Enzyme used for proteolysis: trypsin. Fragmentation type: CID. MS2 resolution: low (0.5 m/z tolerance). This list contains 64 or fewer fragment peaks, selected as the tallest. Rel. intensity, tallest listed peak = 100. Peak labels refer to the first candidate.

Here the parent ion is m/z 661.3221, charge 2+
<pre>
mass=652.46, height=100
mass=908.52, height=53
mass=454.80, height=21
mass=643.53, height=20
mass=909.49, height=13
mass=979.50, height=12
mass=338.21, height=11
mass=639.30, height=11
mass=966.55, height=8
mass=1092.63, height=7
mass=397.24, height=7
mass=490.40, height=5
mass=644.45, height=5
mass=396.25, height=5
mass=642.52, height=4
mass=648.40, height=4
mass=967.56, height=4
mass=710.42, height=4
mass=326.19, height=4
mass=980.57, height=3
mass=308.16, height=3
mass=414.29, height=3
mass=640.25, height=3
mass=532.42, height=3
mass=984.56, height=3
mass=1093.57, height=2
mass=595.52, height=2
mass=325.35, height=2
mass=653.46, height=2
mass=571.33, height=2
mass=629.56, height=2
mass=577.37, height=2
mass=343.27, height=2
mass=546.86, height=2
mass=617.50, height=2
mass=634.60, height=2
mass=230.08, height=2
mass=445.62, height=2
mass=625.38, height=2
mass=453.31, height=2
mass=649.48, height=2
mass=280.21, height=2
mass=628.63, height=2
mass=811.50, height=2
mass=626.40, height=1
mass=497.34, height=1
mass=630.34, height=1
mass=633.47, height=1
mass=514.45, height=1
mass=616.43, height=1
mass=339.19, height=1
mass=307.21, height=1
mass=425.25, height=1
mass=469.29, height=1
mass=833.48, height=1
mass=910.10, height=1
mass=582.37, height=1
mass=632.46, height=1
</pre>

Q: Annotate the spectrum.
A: 338.21 -> y2, 453.31 -> y3, 639.30 -> y5, 710.42 -> y6, 908.52 -> y8, 454.80 -> y8 2+, 979.50 -> y9, 490.40 -> y9 2+, 1092.63 -> y10, 414.29 -> b4, 984.56 -> b10, 325.35 -> b3-H2O, 326.19 -> b3-NH3, 396.25 -> b4-H2O, 397.24 -> b4-NH3, 595.52 -> b6-NH3, 966.55 -> b10-H2O, 652.46 -> p-H2O 2+, 640.25 -> y5 13C, 909.49 -> y8 13C, 980.57 -> y9 13C, 1093.57 -> y10 13C

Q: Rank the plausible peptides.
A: QTIAPTAGEDYR
Estimated probability: 0.99
Competing matches: nothing close